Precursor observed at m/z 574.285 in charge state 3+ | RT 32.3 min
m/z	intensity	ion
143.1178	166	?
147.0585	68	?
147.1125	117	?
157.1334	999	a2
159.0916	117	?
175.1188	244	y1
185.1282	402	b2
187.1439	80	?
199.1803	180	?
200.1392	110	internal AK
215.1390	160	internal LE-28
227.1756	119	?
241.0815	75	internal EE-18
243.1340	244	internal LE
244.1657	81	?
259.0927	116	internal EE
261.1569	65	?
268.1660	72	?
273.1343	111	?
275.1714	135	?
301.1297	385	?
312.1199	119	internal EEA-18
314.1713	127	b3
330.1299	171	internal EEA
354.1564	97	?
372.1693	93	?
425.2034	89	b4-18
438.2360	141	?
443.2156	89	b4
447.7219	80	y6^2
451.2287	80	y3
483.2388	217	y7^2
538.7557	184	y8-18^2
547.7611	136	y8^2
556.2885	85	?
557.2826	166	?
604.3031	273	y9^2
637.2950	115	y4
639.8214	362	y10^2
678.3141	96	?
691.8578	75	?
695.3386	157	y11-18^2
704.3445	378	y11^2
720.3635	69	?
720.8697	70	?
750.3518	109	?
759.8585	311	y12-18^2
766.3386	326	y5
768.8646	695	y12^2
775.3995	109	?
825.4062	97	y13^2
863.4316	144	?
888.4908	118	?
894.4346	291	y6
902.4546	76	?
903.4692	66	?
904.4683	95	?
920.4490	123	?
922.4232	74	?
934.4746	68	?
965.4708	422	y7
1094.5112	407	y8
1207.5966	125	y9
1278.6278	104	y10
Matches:
#1 ALEEALEAKEE(cam)FER (80%)
Precursor neutral mass: 1719.833 Da

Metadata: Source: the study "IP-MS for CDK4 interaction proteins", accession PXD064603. Sample species: Homo sapiens. Flag immunoprecipitation-mass spectrometry was used to find proteins that interact with CDK4, seeking deubiquitinases that control CDK4 stability. HEK-293T cells were transfected with Flag-tagged CDK4 or an empty Flag vector and the anti-Flag pull-downs were compared. Recorded for this sample: strain: HEK-293T; material: cells; genotype: Flag empty vector; treatment: anti-Flag immunoprecipitation; time: 48 h after transfection; extract: Flag M2-agarose pull-down, SDS-PAGE. For digestion, trypsin was used. Fragmentation by HCD; spectra measured on Orbitrap Fusion Lumos.